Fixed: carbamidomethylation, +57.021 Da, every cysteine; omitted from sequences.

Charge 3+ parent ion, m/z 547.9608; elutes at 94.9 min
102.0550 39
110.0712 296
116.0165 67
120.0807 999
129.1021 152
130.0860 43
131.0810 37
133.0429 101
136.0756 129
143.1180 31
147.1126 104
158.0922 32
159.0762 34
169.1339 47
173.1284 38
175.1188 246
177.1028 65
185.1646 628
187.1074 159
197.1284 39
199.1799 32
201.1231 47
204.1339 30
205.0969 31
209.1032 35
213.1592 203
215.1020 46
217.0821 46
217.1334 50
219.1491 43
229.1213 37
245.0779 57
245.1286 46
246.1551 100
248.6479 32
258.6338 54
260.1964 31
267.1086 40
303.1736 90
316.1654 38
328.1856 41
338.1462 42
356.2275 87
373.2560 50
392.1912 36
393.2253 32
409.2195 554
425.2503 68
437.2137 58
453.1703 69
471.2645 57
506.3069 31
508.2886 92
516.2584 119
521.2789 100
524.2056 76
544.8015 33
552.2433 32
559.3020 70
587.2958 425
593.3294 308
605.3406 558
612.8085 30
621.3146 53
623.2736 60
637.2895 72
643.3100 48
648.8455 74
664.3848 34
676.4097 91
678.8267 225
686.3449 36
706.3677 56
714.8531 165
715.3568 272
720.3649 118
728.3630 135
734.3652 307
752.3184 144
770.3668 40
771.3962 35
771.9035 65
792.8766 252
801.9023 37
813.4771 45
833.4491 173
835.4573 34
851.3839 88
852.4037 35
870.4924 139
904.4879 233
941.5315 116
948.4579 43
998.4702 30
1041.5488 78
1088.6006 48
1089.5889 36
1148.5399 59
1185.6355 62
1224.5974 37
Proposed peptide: VLDEPFAGHAVLFAR - 0.99
PTMs: none
Molecular formula: C77H116N20O20
Calculated monoisotopic mass: 1640.8675 Da
Mass error: -4.2 ppm
Share of listed intensity explained: 37%
Cleavages seen: 13 of 14
Observed mass: 1640.861 Da
Order not fixed by the main ion series: A10-V11
Peak annotations: y1 +R 175.1188 | y2 +A 246.1551 | y3 +F 393.2253 | y4 +L 506.3069 | y6 +AV 676.4097 | y7 +H 813.4771 | y8 +G 870.4924 | y9 +A 941.5315 | y9++ 471.2645 | y10 +F 1088.6006 | y10++ 544.8015 | y11 +P 1185.6355 | y11++ 593.3294 | y13++ +DE 715.3568 | y14++ +L 771.9035 | b2 +VL 213.1592 | b3 +D 328.1856 | y1-NH3 158.0922 | y12-H2O++ 648.8455 | y13-H2O++ 706.3677 | b9-H2O 948.4579 | a2 185.1646 | int. PFA 316.1654 | immonium E 102.0550 | immonium H 110.0712 | immonium F 120.0807
Apparently also in the isolation window: KGGICAFVDAEHALDPVYAR (4+), giving b4 356.2275 | y3 409.2195 | y4 508.2886 | b5 516.2584 | b6 587.2958 | y5 605.3406 | y6 720.3649 | b7 734.3652 | y7 833.4491 | y8 904.4879 | y9 1041.5488 | b11 1148.5399

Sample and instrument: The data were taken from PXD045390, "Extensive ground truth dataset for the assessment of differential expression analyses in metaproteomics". Digestion of the proteins employed trypsin. The peptide ions were fragmented by HCD; the mass spectrometer was Orbitrap Exploris 480.